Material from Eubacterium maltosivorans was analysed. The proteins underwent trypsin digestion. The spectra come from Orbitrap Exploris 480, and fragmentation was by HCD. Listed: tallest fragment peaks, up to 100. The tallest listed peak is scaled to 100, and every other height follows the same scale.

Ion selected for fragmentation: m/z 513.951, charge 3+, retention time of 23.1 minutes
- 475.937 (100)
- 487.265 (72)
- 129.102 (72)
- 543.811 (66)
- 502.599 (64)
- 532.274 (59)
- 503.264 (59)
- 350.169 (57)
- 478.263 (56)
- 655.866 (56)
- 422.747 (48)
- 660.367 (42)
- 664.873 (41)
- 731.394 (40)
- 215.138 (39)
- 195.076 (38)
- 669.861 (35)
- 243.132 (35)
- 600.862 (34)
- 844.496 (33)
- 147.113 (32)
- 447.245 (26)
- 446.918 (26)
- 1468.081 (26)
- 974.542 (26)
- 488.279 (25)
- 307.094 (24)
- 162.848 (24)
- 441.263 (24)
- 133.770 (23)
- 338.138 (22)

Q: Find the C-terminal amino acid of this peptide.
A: Lysine [K].

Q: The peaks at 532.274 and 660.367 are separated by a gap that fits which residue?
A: The gap amounts to 128.093; the matching residue is lysine (K) at residue mass 128.095.

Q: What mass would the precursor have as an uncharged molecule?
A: The m/z less the proton mass (1.00728), all multiplied by 3, is 1538.831 Da.

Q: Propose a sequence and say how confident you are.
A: NPELIELAKEQGAK 0.99

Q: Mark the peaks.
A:
147.113: y1
532.274: y5
660.367: y6
422.747: y8 2+
487.265: y9 2+
543.811: y10 2+
664.873: y12 2+
475.937: y13 3+
129.102: y1-H2O
478.263: y9-H2O 2+
655.866: y12-H2O 2+
195.076: b2-NH3
215.138: internal-EL-CO
243.132: internal-EL